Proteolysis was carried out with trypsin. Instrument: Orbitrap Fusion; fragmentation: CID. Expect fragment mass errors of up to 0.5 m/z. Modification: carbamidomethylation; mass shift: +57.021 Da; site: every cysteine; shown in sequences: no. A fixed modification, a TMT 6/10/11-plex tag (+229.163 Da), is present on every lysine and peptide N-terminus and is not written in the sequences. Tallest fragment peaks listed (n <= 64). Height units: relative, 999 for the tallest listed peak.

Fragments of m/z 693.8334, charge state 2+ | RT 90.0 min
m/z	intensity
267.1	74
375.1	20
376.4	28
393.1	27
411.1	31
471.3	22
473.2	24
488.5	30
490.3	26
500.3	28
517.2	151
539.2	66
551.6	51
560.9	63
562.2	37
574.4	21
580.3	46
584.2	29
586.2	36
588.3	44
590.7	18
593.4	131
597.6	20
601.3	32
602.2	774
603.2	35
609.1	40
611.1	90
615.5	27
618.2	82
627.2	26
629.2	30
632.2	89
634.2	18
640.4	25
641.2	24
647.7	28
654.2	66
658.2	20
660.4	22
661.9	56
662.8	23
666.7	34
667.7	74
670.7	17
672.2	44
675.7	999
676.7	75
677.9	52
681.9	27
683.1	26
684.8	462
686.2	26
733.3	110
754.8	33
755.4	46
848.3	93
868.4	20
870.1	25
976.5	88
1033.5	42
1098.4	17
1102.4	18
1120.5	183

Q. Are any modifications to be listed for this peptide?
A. Negative.

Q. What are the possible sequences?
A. SSDLTDQGSTF, 99%

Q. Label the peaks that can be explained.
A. 267.1 y2, 411.1 y4, 539.2 y5, 654.2 y6, 755.4 y7, 868.4 y8, 632.2 b4, 733.3 b5, 848.3 b6, 976.5 b7, 1033.5 b8, 1120.5 b9, 393.1 y4-18, 684.8 prec-18(2+)

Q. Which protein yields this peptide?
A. Right handed beta helix domain-containing protein (PAPYR_4269, A0ABQ8UK05), residues 499 to 509.